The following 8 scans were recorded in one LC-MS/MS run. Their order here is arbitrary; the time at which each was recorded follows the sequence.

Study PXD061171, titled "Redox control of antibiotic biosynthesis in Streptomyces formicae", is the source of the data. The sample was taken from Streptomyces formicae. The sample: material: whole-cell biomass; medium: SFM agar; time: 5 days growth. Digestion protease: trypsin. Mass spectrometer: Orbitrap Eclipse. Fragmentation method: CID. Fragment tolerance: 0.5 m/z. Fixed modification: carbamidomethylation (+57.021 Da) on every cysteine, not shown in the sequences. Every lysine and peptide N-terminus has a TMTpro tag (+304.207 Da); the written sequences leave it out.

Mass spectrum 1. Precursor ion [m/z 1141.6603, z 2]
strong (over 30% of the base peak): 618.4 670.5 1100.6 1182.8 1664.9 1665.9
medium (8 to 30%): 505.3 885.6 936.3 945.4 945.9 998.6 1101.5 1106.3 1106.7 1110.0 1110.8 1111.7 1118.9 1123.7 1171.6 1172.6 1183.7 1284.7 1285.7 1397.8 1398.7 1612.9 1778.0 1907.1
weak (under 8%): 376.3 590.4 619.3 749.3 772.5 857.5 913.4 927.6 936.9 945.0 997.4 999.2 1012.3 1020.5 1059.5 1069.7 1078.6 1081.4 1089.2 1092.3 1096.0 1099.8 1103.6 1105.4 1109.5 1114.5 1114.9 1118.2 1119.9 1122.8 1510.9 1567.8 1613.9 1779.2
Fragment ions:
670.5 → y6
1100.6 → y10
1171.6 → y11 +A
1284.7 → y12 +L
1397.8 → y13 +L
1510.9 → y14 +L
1567.8 → y15 +G
1664.9 → y16 +P
1778.0 → y17 +L
1907.1 → y18 +E
376.3 → b1 +A
505.3 → b2 +E
618.4 → b3 +L
772.5 → b5 +PG
885.6 → b6 +L
998.6 → b7 +L
1111.7 → b8 +L
1182.8 → b9 +A
1612.9 → b13
590.4 → a3
857.5 → a6
619.3 → b3 isotope
1101.5 → y10 isotope
1172.6 → y11 isotope
1183.7 → b9 isotope
1285.7 → y12 isotope
1398.7 → y13 isotope
1613.9 → b13 isotope
1665.9 → y16 isotope
1779.2 → y17 isotope
Candidates: {"AELPGLLLAPFADGELVPR": "99%"}
RT (min): 109.8

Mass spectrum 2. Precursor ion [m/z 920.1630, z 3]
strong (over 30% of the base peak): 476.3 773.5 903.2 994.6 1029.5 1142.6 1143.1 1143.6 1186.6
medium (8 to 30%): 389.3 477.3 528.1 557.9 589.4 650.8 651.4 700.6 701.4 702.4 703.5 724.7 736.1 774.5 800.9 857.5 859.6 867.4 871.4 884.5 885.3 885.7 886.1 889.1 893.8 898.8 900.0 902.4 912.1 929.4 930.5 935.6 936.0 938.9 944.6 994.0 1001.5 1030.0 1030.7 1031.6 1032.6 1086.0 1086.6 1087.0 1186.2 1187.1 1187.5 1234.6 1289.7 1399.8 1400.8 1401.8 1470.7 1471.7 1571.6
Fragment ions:
389.3 → y3 +LTR
476.3 → y4 +S
589.4 → y5 +L
773.5 → y7 +AL
1030.7 → y10 +TGV
859.6 → b6
930.5 → b7 +A
1001.5 → b8 +A
1399.8 → b12
700.6 → b12++
1470.7 → b13 +A
736.1 → b13++
800.9 → b14++ +E
1029.5 → b19++
1142.6 → b21++ +LL
477.3 → y4 isotope
Candidates: {"GPVEDGAALDAVAEETGVALLSLTR": "99%"}
RT (min): 113.4

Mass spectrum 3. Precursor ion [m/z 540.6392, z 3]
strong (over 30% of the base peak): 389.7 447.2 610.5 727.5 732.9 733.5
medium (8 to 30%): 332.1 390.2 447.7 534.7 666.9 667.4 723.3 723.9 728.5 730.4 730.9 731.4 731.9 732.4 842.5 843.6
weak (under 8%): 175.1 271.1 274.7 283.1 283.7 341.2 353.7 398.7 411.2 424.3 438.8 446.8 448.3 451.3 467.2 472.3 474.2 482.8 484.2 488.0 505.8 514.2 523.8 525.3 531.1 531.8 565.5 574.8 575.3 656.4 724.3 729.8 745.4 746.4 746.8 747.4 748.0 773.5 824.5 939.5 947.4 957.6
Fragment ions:
175.1 → y1 +R
472.3 → y4 +ALL
656.4 → y6 +LA
727.5 → y7 +A
842.5 → y8 +D
957.6 → y9 +D
332.1 → b3++ +SRD
389.7 → b4++ +D
447.2 → b5++ +D
482.8 → b6++ +A
574.8 → b8++ +LA
610.5 → b9++ +A
666.9 → b10++ +L
723.9 → b11++ +L
534.7 → precursor-H2O+++
728.5 → y7 isotope
843.6 → y8 isotope
Candidates: {"SRDDDALAALLR": "99%"}
RT (min): 76.9

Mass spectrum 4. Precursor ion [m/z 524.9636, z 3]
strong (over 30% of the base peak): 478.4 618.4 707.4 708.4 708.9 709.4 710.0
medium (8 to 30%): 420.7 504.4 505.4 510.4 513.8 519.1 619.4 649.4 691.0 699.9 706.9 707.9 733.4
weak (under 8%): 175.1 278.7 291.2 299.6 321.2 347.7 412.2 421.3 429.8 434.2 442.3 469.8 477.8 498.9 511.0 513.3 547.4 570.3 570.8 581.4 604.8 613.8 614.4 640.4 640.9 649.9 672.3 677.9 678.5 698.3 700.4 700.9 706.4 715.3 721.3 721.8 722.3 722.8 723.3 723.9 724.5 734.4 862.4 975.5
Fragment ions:
175.1 → y1 +R
434.2 → y4 +SAT
547.4 → y5 +I
618.4 → y6 +A
733.4 → y7 +D
862.4 → y8 +E
975.5 → y9 +L
442.3 → b1 +H
420.7 → b4++ +RLE
478.4 → b5++ +D
513.8 → b6++ +A
649.4 → b9++ +ISA
699.9 → b10++ +T
581.4 → b2-NH3
691.0 → b10-H2O++
519.1 → precursor-H2O+++
619.4 → y6 isotope
734.4 → y7 isotope
Candidates: {"HRLEDAISATR": "99%"}
RT (min): 46.8

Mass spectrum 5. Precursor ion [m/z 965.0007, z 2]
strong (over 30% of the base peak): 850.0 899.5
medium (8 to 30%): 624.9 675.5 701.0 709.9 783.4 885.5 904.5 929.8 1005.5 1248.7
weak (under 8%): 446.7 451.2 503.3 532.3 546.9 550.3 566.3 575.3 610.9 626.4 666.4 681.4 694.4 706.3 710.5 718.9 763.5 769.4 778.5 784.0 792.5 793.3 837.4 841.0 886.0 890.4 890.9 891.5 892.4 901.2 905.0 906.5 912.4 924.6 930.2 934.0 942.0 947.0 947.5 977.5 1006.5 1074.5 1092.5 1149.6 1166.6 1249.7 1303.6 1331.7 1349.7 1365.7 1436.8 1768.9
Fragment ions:
681.4 → y6
924.6 → y9 +SGV
626.4 → b3 +GTY
763.5 → b4 +H
1005.5 → b6 +EL
1092.5 → b7 +S
1149.6 → b8 +G
1248.7 → b9 +V
624.9 → b9++
1349.7 → b10 +T
675.5 → b10++
718.9 → b11++ +S
792.5 → b12++ +F
850.0 → b13++ +D
899.5 → b14++ +V
906.5 → y9-H2O
1074.5 → b7-H2O
1331.7 → b10-H2O
709.9 → b11-H2O++
783.4 → b12-H2O++
1006.5 → b6 isotope
1249.7 → b9 isotope
Candidates: {"GTYHELSGVTSFDVL": "99%"}
RT (min): 87.5

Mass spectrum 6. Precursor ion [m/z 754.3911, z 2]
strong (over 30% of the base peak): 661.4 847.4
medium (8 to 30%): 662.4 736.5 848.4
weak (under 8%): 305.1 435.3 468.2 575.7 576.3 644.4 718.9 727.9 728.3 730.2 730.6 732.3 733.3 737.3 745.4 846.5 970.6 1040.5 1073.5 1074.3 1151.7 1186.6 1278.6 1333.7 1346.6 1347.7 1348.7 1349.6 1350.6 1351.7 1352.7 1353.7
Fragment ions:
435.3 → y3 +IFR
661.4 → y5 +PE
1040.5 → y8 +YTD
468.2 → b1 +Y
847.4 → b4 +YTD
1073.5 → b6 +PE
1186.6 → b7 +I
1333.7 → b8 +F
662.4 → y5 isotope
848.4 → b4 isotope
Candidates: {"YYTDPEIFR": "99%"}
RT (min): 73.7

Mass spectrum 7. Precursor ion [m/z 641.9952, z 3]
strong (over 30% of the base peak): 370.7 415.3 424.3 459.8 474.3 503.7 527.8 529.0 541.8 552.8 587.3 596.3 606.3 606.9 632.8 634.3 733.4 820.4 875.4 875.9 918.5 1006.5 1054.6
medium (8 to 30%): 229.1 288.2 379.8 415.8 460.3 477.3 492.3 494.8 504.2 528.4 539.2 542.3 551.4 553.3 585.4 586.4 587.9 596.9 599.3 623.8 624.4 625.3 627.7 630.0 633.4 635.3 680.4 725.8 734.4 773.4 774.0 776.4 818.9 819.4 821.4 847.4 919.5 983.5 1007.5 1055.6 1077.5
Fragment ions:
288.2 → y2 +LR
474.3 → y3 +W
634.3 → y4 +C
733.4 → y5 +V
820.4 → y6 +S
1006.5 → y7 +W
503.7 → y7++
1077.5 → y8 +A
539.2 → y8++
477.3 → b2 +GD
776.4 → b5 +PTT
847.4 → b6 +A
918.5 → b7 +A
459.8 → b7++
552.8 → b8++ +W
596.3 → b9++ +S
725.8 → b11++ +VC
818.9 → b12++ +W
875.4 → b13++ +L
587.3 → b9-H2O++
635.3 → y4 isotope
734.4 → y5 isotope
821.4 → y6 isotope
919.5 → b7 isotope
1007.5 → y7 isotope
Candidates: {"GDPTTAAWSVCWLR": "99%"}
RT (min): 89.3

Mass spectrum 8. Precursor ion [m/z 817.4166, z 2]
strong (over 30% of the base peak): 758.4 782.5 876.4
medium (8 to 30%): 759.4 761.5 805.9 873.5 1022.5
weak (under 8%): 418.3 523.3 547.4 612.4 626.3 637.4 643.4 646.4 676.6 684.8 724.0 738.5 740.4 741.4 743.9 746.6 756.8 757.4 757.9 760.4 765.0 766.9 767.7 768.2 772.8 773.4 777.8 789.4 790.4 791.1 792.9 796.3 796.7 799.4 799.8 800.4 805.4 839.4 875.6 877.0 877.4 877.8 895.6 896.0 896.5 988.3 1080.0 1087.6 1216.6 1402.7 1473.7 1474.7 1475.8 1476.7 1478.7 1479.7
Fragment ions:
758.4 → y6
873.5 → y7 +D
1087.6 → y9 +VD
547.4 → b2 +IE
646.4 → b3 +V
761.5 → b4 +D
876.4 → b5 +D
1402.7 → b9
643.4 → y5-H2O
759.4 → y6 isotope
Candidates: {"IEVDDPWGWGR": "99%"}
RT (min): 87.1